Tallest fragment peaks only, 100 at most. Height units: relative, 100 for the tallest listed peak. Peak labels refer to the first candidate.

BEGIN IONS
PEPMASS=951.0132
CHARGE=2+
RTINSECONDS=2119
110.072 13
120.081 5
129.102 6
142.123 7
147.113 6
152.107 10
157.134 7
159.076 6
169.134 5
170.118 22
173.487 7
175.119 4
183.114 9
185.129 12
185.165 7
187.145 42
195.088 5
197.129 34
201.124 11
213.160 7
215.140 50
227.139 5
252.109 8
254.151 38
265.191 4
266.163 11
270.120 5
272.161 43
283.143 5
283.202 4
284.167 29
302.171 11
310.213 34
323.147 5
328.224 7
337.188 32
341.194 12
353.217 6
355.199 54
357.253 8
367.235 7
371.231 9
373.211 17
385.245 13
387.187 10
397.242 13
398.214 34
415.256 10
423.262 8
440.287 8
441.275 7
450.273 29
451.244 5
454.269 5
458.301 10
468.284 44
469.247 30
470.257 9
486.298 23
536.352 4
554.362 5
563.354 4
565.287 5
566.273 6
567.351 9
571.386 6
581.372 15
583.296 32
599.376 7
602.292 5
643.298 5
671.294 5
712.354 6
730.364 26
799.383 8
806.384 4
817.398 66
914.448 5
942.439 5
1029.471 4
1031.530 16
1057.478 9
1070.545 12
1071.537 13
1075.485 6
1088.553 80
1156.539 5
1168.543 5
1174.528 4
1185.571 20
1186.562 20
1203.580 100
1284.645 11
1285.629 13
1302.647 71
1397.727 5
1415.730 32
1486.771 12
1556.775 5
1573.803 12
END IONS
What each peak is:
m/z 147.113: y1
m/z 341.194: y3
m/z 398.214: y4
m/z 583.296: y6
m/z 730.364: y7
m/z 817.398: y8
m/z 1031.530: y9
m/z 1088.553: y10
m/z 1203.580: y11
m/z 602.292: y11 2+
m/z 1302.647: y12
m/z 1415.730: y13
m/z 1486.771: y14
m/z 1573.803: y15
m/z 215.140: b2
m/z 328.224: b3
m/z 415.256: b4
m/z 486.298: b5
m/z 599.376: b6
m/z 129.102: y1-H2O
m/z 266.163: y2-H2O
m/z 566.273: y6-NH3
m/z 799.383: y8-H2O
m/z 1070.545: y10-H2O
m/z 1185.571: y11-H2O
m/z 1186.562: y11-NH3
m/z 1284.645: y12-H2O
m/z 1285.629: y12-NH3
m/z 1397.727: y13-H2O
m/z 1556.775: y15-NH3
m/z 197.129: b2-H2O
m/z 310.213: b3-H2O
m/z 397.242: b4-H2O
m/z 468.284: b5-H2O
m/z 581.372: b6-H2O
m/z 187.145: a2
m/z 458.301: a5
m/z 571.386: a6
m/z 157.134: int AL-CO
m/z 159.076: int SA
m/z 183.114: int LS-H2O
m/z 185.129: int AL
m/z 185.165: int LV-CO
m/z 195.088: int GH
m/z 201.124: int LS
m/z 213.160: int LV
m/z 252.109: int GGH
m/z 272.161: int GK[hydroxyisobutyryl]
m/z 302.171: int K[hydroxyisobutyryl]S
m/z 323.147: int AGGH
m/z 371.231: int SALV
m/z 373.211: int TLSA
m/z 385.245: int LSAL
m/z 387.187: int DGK[hydroxyisobutyryl]
m/z 110.072: imm. H
m/z 120.081: imm. F
Best match: LTLSALVDGK[hydroxyisobutyryl]SFNAGGHK
Est. probability: 90%
Elemental formula: C84H137N23O27
Calculated monoisotopic mass: 1900.0054 Da
Backbone bonds with an ion: 14 of 17
Protein match: Non-selective voltage-gated ion channel VDAC2 (Vdac2, Q60930)
Species: Mus musculus
Precursor neutral mass: 1900.012 Da

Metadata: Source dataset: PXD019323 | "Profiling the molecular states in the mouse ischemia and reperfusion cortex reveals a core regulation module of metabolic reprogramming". The sample material stems from Mus musculus. Proteolysis was carried out with trypsin. Instrument and fragmentation method: Q Exactive Plus, HCD.